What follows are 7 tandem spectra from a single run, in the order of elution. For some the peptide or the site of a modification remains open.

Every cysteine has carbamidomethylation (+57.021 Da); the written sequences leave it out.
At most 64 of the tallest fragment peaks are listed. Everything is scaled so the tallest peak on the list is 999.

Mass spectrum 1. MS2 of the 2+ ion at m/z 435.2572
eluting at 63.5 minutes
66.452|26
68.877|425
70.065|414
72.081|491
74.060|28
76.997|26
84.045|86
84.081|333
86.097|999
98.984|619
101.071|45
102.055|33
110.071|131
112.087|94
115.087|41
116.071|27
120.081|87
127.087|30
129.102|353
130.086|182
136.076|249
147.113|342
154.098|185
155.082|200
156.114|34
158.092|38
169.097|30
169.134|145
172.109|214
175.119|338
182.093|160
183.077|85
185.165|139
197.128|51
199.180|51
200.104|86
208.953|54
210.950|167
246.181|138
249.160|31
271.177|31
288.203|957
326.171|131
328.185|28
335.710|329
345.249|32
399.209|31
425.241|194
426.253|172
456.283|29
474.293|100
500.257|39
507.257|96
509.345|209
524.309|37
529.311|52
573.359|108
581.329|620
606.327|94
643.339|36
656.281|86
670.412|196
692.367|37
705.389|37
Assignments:
y1: 147.113
y2: 246.181
y3: 345.249
y4: 474.293
y5: 573.359
y6: 670.412
y6(2+): 335.710
b2: 200.104
y1-18: 129.102
y1-17: 130.086
y4-18: 456.283
b2-18: 182.093
b2-17: 183.077
b5-18: 507.257
b6-18: 606.327
b7-18: 705.389
a1: 101.071
a2: 172.109
precursor-18(2+): 426.253
int. PVE: 326.171
int. VEV: 328.185
int. PVEV: 425.241
int. PVEVV: 524.309
imm(P): 70.065
imm(V): 72.081
imm(E-18): 84.045
imm(K-17): 84.081
imm(E): 102.055
Proposed peptides: {"QAPVEVVK": "98%"}
Monoisotopic mass: 868.5018 Da | Intensity explained: 42% | Bond coverage: 6 of 7 | Order not fixed by the main ion series: Q1-A2

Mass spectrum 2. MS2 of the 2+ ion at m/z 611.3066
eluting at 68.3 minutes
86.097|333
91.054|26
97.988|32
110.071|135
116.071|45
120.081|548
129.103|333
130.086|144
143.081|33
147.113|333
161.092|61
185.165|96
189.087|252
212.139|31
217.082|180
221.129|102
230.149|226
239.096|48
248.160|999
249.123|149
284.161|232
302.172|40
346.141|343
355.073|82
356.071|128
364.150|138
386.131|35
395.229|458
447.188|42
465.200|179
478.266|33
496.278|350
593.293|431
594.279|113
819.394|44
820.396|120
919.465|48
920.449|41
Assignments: -
Proposed peptides: unassigned

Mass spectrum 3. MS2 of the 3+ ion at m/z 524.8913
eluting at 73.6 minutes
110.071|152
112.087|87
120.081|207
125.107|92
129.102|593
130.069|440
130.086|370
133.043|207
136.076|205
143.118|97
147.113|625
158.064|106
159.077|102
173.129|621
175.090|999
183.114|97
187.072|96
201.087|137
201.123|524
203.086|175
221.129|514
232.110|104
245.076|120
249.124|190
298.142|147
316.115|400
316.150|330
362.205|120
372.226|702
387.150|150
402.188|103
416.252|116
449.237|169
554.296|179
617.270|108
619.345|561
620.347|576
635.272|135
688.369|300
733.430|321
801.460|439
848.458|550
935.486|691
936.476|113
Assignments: -
Proposed peptides: not identified

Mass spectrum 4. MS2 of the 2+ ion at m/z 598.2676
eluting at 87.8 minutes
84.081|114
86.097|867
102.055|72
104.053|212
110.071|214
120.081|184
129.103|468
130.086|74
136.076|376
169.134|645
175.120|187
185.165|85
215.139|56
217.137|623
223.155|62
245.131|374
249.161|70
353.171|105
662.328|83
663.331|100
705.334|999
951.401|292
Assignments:
y1: 175.120
y7: 705.334
y7(2+): 353.171
y9: 951.401
b2: 245.131
a2: 217.137
imm(L/I): 86.097
imm(M): 104.053
Proposed peptides: {"LMMDPMSGASR": "60%"}

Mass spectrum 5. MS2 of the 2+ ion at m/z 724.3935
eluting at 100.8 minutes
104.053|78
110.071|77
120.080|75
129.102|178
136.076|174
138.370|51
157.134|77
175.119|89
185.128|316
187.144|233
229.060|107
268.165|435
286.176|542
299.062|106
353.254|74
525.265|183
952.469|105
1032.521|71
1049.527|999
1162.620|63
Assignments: -
Proposed peptides: none found

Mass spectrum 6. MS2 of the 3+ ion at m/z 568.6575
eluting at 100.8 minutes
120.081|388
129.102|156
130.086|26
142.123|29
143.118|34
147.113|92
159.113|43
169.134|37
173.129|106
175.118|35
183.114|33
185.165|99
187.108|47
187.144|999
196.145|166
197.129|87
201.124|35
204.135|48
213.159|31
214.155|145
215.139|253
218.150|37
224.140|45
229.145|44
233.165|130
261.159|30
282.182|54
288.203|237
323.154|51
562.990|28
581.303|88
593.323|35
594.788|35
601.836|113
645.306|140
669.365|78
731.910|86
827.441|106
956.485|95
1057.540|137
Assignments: -
Proposed peptides: not identified

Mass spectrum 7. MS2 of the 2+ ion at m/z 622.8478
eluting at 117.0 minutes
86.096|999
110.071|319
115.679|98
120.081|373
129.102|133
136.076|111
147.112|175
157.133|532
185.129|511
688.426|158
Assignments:
y1: 147.112
y6: 688.426
b2: 185.129
y1-18: 129.102
a2: 157.133
imm(L/I): 86.096
Proposed peptides: {"LAADWTDIIVK": "85%"}
Monoisotopic mass: 1243.6812 Da | Intensity explained: 74% | Bond coverage: 3 of 10 | Order not fixed by the main ion series: L1-A2, A3-W5, T6-V10

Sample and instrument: The sample was sourced from Caenorhabditis elegans. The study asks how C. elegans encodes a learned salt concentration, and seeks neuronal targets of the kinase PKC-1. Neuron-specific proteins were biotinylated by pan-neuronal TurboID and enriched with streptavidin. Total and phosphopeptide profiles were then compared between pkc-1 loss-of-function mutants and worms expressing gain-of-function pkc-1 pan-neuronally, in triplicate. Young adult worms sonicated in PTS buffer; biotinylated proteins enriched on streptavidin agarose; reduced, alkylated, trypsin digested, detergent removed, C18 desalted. Sample conditions: material: whole animals, neuronal proteins labelled by TurboID; genotype: pan-neuronal pkc-1(A160E) gain of function; pan-neuronal TurboID; time: young adult; extract: streptavidin-enriched proteins, total peptides. Proteins were cut into peptides with trypsin. The spectra come from Q Exactive HF, and fragmentation was by HCD.